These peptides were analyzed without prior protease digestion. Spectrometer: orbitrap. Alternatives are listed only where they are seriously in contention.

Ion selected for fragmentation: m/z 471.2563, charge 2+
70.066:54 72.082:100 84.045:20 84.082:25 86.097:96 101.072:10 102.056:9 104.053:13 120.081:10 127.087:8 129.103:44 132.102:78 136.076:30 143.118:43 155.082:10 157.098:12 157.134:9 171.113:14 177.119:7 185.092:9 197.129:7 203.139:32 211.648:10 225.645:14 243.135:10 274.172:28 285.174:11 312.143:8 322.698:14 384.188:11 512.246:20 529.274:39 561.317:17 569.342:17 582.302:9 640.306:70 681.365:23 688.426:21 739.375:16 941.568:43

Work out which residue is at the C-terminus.
The residue is leucine or isoleucine (L/I).

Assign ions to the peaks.
y1	132.102
y2	203.139
b2	185.092
b4	384.188
b5	512.246
b6	640.306
b7	739.375
a2	157.098
int(VA-CO)	143.118
int(VA)	171.113
Imm-P	70.066
Imm-V	72.082
Imm-Q-NH3	84.045
Imm-L/I	86.097
Imm-Q	101.072

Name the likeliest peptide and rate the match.
* SPAQQQVAL (99%)

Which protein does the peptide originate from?
Myomegalin (PDE4DIP, Q5VU43), residues 333 to 341.

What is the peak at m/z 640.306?
Ion b6 is the peak at m/z 640.306: the first 6 residues (SPAQQQ), charge 1+.